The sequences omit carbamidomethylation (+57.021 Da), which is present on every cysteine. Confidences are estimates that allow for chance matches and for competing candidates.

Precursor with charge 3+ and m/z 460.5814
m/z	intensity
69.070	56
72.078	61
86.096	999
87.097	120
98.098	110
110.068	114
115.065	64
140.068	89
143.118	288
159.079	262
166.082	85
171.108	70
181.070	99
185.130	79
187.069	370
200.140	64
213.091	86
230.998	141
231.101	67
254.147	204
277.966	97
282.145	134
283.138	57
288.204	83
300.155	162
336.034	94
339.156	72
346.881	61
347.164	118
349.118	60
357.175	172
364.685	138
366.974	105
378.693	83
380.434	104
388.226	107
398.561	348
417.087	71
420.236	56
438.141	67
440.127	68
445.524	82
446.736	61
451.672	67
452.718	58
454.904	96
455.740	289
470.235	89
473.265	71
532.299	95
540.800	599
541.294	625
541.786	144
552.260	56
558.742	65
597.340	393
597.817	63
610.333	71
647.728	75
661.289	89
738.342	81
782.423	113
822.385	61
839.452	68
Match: DAIGIAGTAHNALR
Certainty: 0.99
PTMs: none; Molecular formula: C58H98N20O19; Calculated mass: 1378.7317 Da; Precursor error: -6.8 ppm; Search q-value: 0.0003; Protein match: 2-methylcitrate dehydratase (prpD, I3R9U2); Protein positions: 175-188; Protein's organism: Haloferax mediterranei; Measured neutral mass: 1378.722 Da; Residues whose order the peaks leave open: D1-A2, T8-A9, H10-A12, L13-R14
Assignments:
immonium L/I	86.096
a(2)+	159.079
int. AI	185.130
b(2)+	187.069
b(3)-H2O+	282.145
y(2)+	288.204
b(3)+	300.155
b(4)+	357.175
y(12)+++	398.561
y(9)-H2O++	446.736
p-NH3+++	454.904
y(9)++	455.740
y(11)++	540.800
b(6)+	541.294
y(12)++	597.340
y(5)+	610.333
y(7)+	782.423
y(8)+	839.452

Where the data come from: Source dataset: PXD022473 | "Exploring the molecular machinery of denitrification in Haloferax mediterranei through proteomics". The origin of the sample is Haloferax mediterranei ATCC 33500. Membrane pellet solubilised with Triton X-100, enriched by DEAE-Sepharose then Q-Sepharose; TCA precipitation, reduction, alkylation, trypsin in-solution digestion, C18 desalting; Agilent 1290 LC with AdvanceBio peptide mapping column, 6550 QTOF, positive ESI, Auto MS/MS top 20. Conditions of this sample: strain: R-4 (ATCC 33500); material: membrane fraction (detergent micelles); genotype: wild type; treatment: anaerobic with 50 mM nitrate (denitrifying); time: 6 days anaerobic incubation; medium: 20% salt water with 0.5% yeast extract; extract: Triton X-100 solubilised membrane proteins; method: reversed-phase peptide LC, positive ESI QTOF, Auto MS/MS. Proteolysis: trypsin. Ion dissociation was performed by CID.